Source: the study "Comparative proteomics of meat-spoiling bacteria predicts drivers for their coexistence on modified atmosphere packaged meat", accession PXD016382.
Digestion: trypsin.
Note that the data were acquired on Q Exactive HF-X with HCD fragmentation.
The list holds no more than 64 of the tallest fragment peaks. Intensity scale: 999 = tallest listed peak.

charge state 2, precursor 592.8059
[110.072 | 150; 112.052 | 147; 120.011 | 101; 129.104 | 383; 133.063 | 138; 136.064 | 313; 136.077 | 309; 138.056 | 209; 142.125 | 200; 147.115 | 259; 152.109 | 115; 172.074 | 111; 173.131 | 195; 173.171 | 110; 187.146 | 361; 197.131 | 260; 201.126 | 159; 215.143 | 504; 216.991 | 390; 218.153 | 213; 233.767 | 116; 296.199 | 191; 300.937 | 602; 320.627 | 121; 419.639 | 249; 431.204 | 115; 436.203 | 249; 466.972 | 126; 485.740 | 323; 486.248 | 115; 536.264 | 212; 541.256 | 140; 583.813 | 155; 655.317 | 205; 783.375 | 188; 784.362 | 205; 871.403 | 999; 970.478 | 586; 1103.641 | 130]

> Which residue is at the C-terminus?
Lysine [K].

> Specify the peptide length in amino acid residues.
Length: 11 residues.

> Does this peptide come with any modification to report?
No modifications to list.

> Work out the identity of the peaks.
y1 (147.115) | y2 (218.153) | y6 (655.317) | y7 (784.362) | y8 (871.403) | y8²⁺ (436.203) | y9 (970.478) | y9²⁺ (485.740) | y10²⁺ (536.264) | b2 (215.143) | y1-H2O (129.104) | y2-NH3 (201.126) | b2-H2O (197.131) | b3-H2O (296.199) | a2 (187.146) | p-H2O²⁺ (583.813) | internal-NG (172.074) | immonium H (110.072)

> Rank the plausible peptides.
LTVSENGHEAK (0.99)

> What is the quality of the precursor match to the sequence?
Against the calculated m/z of 592.7989, the error is +11.8 ppm.